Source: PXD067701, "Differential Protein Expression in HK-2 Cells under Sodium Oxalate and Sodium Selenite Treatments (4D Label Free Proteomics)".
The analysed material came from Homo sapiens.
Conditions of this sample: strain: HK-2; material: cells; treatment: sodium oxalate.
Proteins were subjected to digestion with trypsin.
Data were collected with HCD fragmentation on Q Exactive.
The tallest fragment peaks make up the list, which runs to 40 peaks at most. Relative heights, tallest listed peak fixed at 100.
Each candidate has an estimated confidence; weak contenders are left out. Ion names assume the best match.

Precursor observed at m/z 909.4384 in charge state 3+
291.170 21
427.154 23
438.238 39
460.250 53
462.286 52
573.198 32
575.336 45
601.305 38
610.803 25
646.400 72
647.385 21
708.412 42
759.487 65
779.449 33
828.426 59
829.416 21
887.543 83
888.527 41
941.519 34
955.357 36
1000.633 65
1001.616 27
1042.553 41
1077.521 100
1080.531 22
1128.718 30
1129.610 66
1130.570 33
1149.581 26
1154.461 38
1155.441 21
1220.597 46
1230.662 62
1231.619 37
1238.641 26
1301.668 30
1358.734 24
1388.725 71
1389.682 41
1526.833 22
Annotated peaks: 646.400 = y6, 759.487 = y7, 887.543 = y8, 1000.633 = y9, 427.154 = b4-H2O
Rank 1: EEADQPPSC[Carbamidomethyl]GPEDDAQLQLALSLSR
Confidence in the match: very likely, 90%
Mods: carbamidomethylation on C9
Formula: C112H180N32O45S
Calculated mass: 2725.2501 Da
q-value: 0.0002